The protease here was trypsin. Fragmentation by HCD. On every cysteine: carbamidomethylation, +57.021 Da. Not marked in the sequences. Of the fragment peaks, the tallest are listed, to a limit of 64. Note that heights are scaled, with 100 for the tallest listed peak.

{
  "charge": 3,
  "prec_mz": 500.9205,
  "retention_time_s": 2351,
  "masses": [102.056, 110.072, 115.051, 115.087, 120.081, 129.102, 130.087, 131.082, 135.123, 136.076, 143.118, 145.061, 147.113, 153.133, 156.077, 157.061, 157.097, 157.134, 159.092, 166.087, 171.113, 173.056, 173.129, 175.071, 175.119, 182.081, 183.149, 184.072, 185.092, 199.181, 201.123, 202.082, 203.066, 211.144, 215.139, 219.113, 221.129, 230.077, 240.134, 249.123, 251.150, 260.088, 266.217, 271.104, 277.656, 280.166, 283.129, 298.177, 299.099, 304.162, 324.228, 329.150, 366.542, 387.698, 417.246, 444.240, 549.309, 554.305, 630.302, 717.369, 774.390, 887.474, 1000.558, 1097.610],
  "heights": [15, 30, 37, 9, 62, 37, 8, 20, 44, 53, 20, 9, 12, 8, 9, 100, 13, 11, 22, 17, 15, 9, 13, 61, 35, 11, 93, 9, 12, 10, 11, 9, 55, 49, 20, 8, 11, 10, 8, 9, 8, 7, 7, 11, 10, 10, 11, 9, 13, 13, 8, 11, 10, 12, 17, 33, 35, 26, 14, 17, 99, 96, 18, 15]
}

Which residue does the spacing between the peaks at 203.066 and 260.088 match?
Difference 57.022, in line with glycine (G) (residue mass 57.021).

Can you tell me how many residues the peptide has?
14 amino acid residues.

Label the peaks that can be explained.
y1 +R: 175.12
y2 +E: 304.16
y3 +I: 417.25
y4 +H: 554.31
y4^2: 277.66
y5 +Y: 717.37
y6 +G: 774.39
y6^2: 387.70
y7 +L: 887.47
y7^2: 444.24
y8 +I: 1000.56
y9 +P: 1097.61
y9^2: 549.31
b2 +SD: 203.07
b3 +G: 260.09
b4-H2O: 299.10
a2: 175.07
int GG: 115.05
int LG-CO: 143.12
int GS: 145.06
int SP-CO: 157.10
int LG: 171.11
int DG: 173.06
int PI-CO: 183.15
int GGS-H2O: 184.07
int SP: 185.09
int GGS: 202.08
int PI: 211.14
int DGG: 230.08
int HI: 251.15
int SPI-H2O: 280.17
int SPI: 298.18
int PIL: 324.23
immonium E: 102.06
immonium H: 110.07
immonium Y: 136.08

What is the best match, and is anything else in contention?
* SDGGSPILGYHIER (confidence 0.99)